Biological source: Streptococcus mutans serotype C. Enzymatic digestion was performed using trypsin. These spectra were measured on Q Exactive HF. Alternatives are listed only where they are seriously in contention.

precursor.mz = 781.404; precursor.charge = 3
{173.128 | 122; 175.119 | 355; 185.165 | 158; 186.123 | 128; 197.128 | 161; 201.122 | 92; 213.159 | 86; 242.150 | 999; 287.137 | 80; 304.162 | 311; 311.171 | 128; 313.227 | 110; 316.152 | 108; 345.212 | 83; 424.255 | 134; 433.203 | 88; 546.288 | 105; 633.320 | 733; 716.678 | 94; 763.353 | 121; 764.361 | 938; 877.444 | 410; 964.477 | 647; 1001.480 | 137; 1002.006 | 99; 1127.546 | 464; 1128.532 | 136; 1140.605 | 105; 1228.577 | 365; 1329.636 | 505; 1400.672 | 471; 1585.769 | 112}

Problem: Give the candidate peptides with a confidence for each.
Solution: GALVSIDTGKATTYSIMSIEER (confidence 0.99)

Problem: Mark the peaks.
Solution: {"y1": 175.119, "y2": 304.162, "y3": 433.203, "y4": 546.288, "y5": 633.320, "y6": 764.361, "y7": 877.444, "y8": 964.477, "y9": 1127.546, "y10": 1228.577, "y11": 1329.636, "y12": 1400.672, "b3": 242.150, "y2-NH3": 287.137, "internal SI-CO": 173.128, "internal LV-CO": 185.165, "internal GK": 186.123, "internal SI": 201.122, "internal LV": 213.159, "internal SID": 316.152}

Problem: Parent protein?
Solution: Large ribosomal subunit assembly factor BipA (typA, A0AAX1JZJ9), residues 491 to 512.

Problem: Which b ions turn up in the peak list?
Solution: b3.

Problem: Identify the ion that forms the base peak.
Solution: m/z 242.150 is due to b3, that is, the first 3 residues (GAL), charge 1+.